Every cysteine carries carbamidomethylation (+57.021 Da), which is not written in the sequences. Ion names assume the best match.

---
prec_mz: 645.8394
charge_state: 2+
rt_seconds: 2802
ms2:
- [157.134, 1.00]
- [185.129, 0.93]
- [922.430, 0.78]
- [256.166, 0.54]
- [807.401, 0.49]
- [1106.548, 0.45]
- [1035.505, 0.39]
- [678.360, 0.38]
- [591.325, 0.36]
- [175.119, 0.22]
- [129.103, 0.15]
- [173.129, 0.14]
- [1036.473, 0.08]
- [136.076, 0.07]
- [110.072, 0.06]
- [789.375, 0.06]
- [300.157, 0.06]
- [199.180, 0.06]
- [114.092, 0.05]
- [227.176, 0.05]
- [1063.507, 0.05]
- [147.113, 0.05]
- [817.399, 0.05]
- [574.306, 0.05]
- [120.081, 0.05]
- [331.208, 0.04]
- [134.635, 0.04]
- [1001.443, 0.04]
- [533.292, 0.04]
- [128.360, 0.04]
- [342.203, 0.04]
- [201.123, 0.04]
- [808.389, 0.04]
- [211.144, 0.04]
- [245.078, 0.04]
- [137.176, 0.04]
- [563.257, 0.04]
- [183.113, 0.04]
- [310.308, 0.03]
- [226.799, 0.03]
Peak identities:
- y1 +R, 175.119
- y3 +GV, 331.208
- y5 +PY, 591.325
- y6 +S, 678.360
- y7 +E, 807.401
- y8 +D, 922.430
- y9 +L, 1035.505
- y10 +A, 1106.548
- b2 +AL, 185.129
- b3 +A, 256.166
- a2, 157.134
- DE internal, 245.078
- ALD internal, 300.157
- imm. Y, 136.076
Ranked matches:
  ALALDESPYGVR, probability 0.99
Elemental formula: C57H91N15O19
Error: +2.1 ppm
Matched intensity: 81%
Neutral mass: 1289.664 Da

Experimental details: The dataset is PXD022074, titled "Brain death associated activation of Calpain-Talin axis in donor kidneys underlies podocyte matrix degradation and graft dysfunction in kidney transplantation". The biological material was derived from Homo sapiens. Conditions of this sample: run type: fraction series; material: kidney cortex biopsy, pooled; fraction: gel slice 18. Peptides were generated by digestion with trypsin. For these measurements the instrument was Q Exactive HF.